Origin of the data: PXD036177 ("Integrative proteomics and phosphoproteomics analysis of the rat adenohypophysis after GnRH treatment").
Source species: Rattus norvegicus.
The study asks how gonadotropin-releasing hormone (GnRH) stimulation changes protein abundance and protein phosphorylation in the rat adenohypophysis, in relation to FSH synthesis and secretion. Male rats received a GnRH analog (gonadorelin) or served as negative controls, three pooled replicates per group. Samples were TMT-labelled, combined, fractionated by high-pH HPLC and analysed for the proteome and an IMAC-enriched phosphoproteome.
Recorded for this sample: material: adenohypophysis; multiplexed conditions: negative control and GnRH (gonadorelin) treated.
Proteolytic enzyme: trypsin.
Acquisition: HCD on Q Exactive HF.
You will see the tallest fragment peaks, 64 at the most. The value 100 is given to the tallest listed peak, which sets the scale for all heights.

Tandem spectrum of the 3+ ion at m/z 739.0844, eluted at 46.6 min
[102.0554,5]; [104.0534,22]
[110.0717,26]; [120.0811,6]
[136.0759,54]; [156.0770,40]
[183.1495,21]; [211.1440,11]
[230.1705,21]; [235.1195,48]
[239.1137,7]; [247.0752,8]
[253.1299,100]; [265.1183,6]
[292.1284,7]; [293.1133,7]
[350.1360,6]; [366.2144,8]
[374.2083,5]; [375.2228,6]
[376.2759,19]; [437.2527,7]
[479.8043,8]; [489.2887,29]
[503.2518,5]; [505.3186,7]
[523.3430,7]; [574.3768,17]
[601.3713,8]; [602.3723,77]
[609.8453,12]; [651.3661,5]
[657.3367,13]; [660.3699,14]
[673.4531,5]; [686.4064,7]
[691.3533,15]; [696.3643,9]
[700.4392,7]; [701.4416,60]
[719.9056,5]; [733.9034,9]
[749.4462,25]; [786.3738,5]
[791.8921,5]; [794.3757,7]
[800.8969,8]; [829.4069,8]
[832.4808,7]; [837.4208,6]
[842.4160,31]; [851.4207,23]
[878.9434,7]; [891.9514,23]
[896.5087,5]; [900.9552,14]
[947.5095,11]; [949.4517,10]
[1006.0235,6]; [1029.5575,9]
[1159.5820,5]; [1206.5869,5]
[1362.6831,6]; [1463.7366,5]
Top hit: [+229.1629]-IK[+229.1629]EEMETFPEK[+229.1629]F
Conf.: highly likely, 90%
Share of listed intensity explained: 15%
Bonds covered: 5 of 11
From protein: Proteasome assembly chaperone 4 (Psmg4, F7F2U9)
Position in protein: 138-149
Species: Rattus norvegicus
Neutral mass: 2214.231 Da
Order taken from the database: I1-E4, M5-E6, P9-E10, K11-F12
Annotation: 102.0554 (E immonium), 104.0534 (M immonium), 120.0811 (F immonium), 230.1705 (whole tag), 366.2144 (y4-H2O^2+), 375.2228 (y4^2+), 479.8043 (b4^2+), 523.3430 (y2), 609.8453 (b6^2+), 651.3661 (b7-H2O^2+), 660.3699 (b7^2+), 733.9034 (b8^2+), 749.4462 (y4), 896.5087 (y5)